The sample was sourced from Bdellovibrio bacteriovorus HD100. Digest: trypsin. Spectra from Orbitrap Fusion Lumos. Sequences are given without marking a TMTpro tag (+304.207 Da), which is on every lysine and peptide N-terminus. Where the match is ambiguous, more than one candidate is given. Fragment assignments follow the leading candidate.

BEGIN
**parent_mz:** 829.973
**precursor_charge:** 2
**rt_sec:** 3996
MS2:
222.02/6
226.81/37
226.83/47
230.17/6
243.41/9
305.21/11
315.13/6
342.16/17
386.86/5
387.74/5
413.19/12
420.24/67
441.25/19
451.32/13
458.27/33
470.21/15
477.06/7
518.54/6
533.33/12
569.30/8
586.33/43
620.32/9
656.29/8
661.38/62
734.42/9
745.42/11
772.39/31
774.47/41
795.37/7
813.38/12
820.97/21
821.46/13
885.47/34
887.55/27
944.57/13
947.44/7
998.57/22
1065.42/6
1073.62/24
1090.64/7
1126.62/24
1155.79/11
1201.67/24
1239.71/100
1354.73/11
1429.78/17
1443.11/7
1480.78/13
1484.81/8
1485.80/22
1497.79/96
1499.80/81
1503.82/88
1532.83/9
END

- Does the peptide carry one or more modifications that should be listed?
  The answer is no.

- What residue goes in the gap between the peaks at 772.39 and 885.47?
  The distance between the peaks is 113.08, which fits the residue mass of leucine or isoleucine (L/I), 113.08.

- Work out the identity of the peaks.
  458.27 y4, 586.33 y5 +Q, 772.39 y7 +GE, 885.47 y8 +L, 998.57 y9 +I, 1126.62 y10 +Q, 1239.71 y11 +L, 420.24 b1 +D, 533.33 b2 +L, 661.38 b3 +Q, 774.47 b4 +I, 887.55 b5 +L, 944.57 b6 +G, 1073.62 b7 +E, 1201.67 b8 +Q, 441.25 y4-NH3, 569.30 y5-NH3, 820.97 p-H2O++, 821.46 p-NH3++, 315.13 GEQ internal, 305.21 whole tag

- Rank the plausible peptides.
  #1 DLQILGEQPVSR	firm

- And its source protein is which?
  Uncharacterized protein (Bd2910, Q6MJ73), residues 24 to 35.

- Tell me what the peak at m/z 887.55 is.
  m/z 887.55 is identified as b5, representing the first 5 residues (DLQIL), charge 1+.

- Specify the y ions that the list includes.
  y4, y5, y7, y8, y9, y10 and y11.